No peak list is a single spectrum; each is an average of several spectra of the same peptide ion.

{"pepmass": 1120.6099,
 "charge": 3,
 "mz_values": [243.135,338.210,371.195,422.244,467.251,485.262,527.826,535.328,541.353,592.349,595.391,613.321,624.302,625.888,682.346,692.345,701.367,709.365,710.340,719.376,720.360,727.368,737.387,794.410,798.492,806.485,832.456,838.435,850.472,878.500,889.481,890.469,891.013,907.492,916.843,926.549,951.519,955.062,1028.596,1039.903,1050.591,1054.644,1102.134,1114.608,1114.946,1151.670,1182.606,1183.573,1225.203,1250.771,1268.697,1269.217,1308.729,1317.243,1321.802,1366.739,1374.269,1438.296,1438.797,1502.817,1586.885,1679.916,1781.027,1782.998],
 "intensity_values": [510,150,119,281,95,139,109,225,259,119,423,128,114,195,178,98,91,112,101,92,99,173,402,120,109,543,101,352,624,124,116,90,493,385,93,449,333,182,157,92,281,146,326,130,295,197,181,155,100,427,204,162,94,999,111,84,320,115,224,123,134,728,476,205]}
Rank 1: ELLEQNPSFVFFKPQSFAPVKGASAVPLVGR [high]
Modifications: none
Chemical formula: C158H243N39O42
Theoretical neutral mass: 3358.8078 Da
Matched intensity: 52%
Bond coverage: 17 of 30
Protein's organism: Escherichia coli
Peak annotations:
243.135 → b2
338.210 → b3-H2O
371.195 → LEQ internal
467.251 → b4-H2O
485.262 → b4
527.826 → y11²⁺
541.353 → y5
613.321 → b5
625.888 → y13²⁺
709.365 → b6-H2O
710.340 → b6-NH3
727.368 → b6
798.492 → y8
891.013 → y18²⁺
926.549 → y10
955.062 → y19²⁺
1028.596 → y20²⁺
1039.903 → y29³⁺
1054.644 → y11
1102.134 → y21²⁺
1114.608 → precursor-H2O³⁺
1114.946 → precursor-NH3³⁺
1151.670 → y22²⁺
1225.203 → y23²⁺
1250.771 → y13
1308.729 → y25-NH3²⁺
1317.243 → y25²⁺
1321.802 → y14
1374.269 → y26²⁺
1438.296 → y27²⁺
1438.797 → y27²⁺ isotope
1502.817 → y28²⁺
1781.027 → y18

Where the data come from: Organism of origin: Escherichia coli. The peptide ions were fragmented by HCD.